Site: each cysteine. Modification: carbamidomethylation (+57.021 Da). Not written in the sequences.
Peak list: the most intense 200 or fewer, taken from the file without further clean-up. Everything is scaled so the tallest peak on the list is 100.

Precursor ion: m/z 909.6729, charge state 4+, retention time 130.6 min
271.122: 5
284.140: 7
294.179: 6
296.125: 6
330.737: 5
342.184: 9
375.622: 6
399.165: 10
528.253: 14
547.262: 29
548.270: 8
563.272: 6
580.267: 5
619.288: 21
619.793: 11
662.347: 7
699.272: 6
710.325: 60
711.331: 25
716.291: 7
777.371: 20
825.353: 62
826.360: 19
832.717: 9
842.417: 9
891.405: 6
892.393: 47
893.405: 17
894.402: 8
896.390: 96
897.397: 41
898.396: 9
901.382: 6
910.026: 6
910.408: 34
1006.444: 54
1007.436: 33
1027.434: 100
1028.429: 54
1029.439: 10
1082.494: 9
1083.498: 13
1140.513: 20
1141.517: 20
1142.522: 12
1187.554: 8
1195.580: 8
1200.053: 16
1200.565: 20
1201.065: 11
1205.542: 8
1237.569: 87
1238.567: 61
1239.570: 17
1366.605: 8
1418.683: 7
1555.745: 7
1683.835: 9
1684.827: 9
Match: MRFAGVDDNPTITHKPWDTSEPLMADYGWER (very high)
Mods: none; Elemental formula: C161H235N43O50S2; Calculated mass: 3634.6609 Da; Error: +0.4 ppm; Matched intensity: 85%; Bond coverage: 16 of 30; Source protein: 50s ribosomal protein L17, putative (LtaPh_1601600, A0A640KIQ7); Location: 103-133; Measured neutral mass: 3634.662 Da; Residues the ladder does not order: M1-G5, P10-T13, P16-S20, G28-R31
Fragment assignments:
271.122: b(2)-NH3
284.140: int. PW
342.184: int. PLM
399.165: int. PWD
547.262: y(4)
548.270: y(4) isotope
563.272: b(5)
619.288: y(10)++
619.793: y(10)++ isotope
662.347: b(6)
710.325: y(5)
711.331: y(5) isotope
716.291: int. PWDTSE
777.371: b(7)
825.353: y(6)
826.360: y(6) isotope
832.717: b(22)+++
842.417: b(15)++
892.393: b(8)
896.390: y(7)
897.397: y(7) isotope
898.396: y(7) 2nd isotope
1006.444: b(9)
1027.434: y(8)
1028.429: y(8) isotope
1029.439: y(8) 2nd isotope
1083.498: b(19)-NH3++
1140.513: y(9)
1141.517: y(9) isotope
1142.522: y(9) 2nd isotope
1200.053: b(21)++
1200.565: b(21)++ isotope
1201.065: b(21)++ 2nd isotope
1237.569: y(10)
1238.567: y(10) isotope
1239.570: y(10) 2nd isotope
1366.605: y(11)
1418.683: b(13)
1555.745: b(14)
1683.835: b(15)
1684.827: b(15) isotope

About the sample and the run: The study's record names Leishmania tarentolae and Trypanosoma cruzi cruzi. Digestion: trypsin. The instrument was Q Exactive, and the fragmentation method was HCD.